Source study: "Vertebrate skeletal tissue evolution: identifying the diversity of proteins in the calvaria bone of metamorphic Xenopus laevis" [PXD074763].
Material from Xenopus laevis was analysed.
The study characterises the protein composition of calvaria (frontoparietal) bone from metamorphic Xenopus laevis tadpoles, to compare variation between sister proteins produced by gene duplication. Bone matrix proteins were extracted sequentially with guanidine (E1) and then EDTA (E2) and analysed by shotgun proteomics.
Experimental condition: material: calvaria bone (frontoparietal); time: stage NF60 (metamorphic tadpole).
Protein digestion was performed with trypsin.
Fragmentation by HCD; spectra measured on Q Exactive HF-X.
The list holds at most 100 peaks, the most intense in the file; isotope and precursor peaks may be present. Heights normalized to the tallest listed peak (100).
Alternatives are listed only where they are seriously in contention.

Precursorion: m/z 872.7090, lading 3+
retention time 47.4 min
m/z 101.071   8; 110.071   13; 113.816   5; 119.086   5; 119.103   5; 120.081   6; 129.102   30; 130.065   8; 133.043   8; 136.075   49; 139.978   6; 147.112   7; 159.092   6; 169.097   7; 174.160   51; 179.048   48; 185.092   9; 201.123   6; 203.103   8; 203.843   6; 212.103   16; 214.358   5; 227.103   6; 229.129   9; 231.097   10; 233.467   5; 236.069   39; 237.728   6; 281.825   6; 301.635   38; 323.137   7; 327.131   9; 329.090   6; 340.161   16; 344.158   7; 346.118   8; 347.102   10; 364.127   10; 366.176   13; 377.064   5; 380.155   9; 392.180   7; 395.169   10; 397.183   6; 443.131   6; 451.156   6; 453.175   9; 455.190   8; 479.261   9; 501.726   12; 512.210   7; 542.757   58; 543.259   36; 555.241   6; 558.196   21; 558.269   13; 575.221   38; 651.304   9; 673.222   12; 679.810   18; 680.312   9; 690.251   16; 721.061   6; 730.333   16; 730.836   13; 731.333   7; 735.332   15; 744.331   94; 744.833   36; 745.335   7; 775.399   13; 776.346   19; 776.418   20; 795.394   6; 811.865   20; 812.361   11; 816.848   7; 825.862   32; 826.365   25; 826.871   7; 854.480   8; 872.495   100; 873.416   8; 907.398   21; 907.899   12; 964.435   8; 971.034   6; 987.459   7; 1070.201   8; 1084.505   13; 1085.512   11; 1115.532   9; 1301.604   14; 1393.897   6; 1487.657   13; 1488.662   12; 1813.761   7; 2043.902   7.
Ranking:
  DLHLC(+57.02)HPELADGEYYIDPNQGC(+57.02) (high)
Formula: C112H162N30O39S2 | Calculated mass: 2615.1057 Da | Error: -0.2 ppm | Bonds covered: 15 of 21 | Organism: Xenopus laevis | Precursor neutral mass: 2615.105 Da | Stretches of unproven order: D1-H3, C5-H6, P7-E8, A10-D11, P18-N19
Peak assignments: 101.071 -> immonium Q | 110.071 -> immonium H | 133.043 -> immonium C(cam) | 136.075 -> immonium Y | 179.048 -> y1 | 201.123 -> a2 | 212.103 -> int PN | 227.103 -> int PE | 236.069 -> y2 | 327.131 -> int YY | 340.161 -> int PNQ | 346.118 -> y3-H2O | 347.102 -> y3-NH3 | 364.127 -> y3 | 366.176 -> b3 | 392.180 -> int YID | 397.183 -> int PNQG | 455.190 -> int DPNQ | 479.261 -> b4 | 501.726 -> b8^2+ | 555.241 -> int YYID | 558.196 -> y5-NH3 | 558.269 -> b9^2+ | 575.221 -> y5 | 651.304 -> b11^2+ | 673.222 -> y6-NH3 | 679.810 -> b12^2+ | 680.312 -> b12^2+ 13C | 690.251 -> y6 | 735.332 -> b13-H2O^2+ | 744.331 -> b13^2+ | 744.833 -> b13^2+ 13C | 745.335 -> b13^2+ 13C2 | 776.346 -> b6 | 816.848 -> b14-H2O^2+ | 825.862 -> b14^2+ | 826.365 -> b14^2+ 13C | 826.871 -> b14^2+ 13C2 | 907.398 -> b15^2+ | 907.899 -> b15^2+ 13C | 1115.532 -> b9 | 1301.604 -> b11 | 1487.657 -> b13 | 1488.662 -> b13 13C